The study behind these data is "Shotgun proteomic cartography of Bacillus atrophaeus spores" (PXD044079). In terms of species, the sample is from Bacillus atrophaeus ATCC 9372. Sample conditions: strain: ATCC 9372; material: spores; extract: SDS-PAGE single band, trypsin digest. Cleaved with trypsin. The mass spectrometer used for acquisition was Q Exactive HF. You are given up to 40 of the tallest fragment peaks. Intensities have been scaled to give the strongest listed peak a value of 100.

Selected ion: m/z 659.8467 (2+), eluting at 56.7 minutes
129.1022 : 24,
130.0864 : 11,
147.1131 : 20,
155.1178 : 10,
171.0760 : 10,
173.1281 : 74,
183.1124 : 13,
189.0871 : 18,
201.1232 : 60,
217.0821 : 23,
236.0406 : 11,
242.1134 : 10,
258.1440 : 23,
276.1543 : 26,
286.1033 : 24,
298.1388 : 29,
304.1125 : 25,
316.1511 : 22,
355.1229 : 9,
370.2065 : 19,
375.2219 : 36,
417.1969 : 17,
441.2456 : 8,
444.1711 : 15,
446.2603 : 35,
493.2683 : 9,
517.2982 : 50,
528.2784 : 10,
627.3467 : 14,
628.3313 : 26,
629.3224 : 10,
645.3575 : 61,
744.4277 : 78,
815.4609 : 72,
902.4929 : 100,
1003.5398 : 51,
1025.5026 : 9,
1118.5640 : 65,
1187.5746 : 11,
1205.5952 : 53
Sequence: LSDTSAVQAAVEK (confidence 0.99)
PTMs: none
Chemical formula: C55H95N15O22
Calculated mass: 1317.6776 Da
Precursor mass error: +0.9 ppm
Bond coverage: 12 of 12
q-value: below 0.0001
Protein's organism: Bacillus atrophaeus
Neutral mass: 1317.679 Da
Stretches of unproven order: none
Peak identities:
129.1022 : 24 <y1-H2O+>,
130.0864 : 11 <y1-NH3+>,
147.1131 : 20 <y1+>,
155.1178 : 10 <?>,
171.0760 : 10 <internal TS-H2O>,
173.1281 : 74 <a2+>,
183.1124 : 13 <b2-H2O+>,
189.0871 : 18 <internal TS>,
201.1232 : 60 <b2+>,
217.0821 : 23 <internal DT>,
236.0406 : 11 <?>,
242.1134 : 10 <?>,
258.1440 : 23 <y2-H2O+>,
276.1543 : 26 <y2+>,
286.1033 : 24 <internal SDT-H2O>,
298.1388 : 29 <b3-H2O+>,
304.1125 : 25 <internal SDT>,
316.1511 : 22 <b3+>,
355.1229 : 9 <?>,
370.2065 : 19 <internal AVQA>,
375.2219 : 36 <y3+>,
417.1969 : 17 <b4+>,
441.2456 : 8 <?>,
444.1711 : 15 <?>,
446.2603 : 35 <y4+>,
493.2683 : 9 <y10-H2O++>,
517.2982 : 50 <y5+>,
528.2784 : 10 <?>,
627.3467 : 14 <y6-H2O+>,
628.3313 : 26 <y6-NH3+>,
629.3224 : 10 <?>,
645.3575 : 61 <y6+>,
744.4277 : 78 <y7+>,
815.4609 : 72 <y8+>,
902.4929 : 100 <y9+>,
1003.5398 : 51 <y10+>,
1025.5026 : 9 <?>,
1118.5640 : 65 <y11+>,
1187.5746 : 11 <y12-H2O+>,
1205.5952 : 53 <y12+>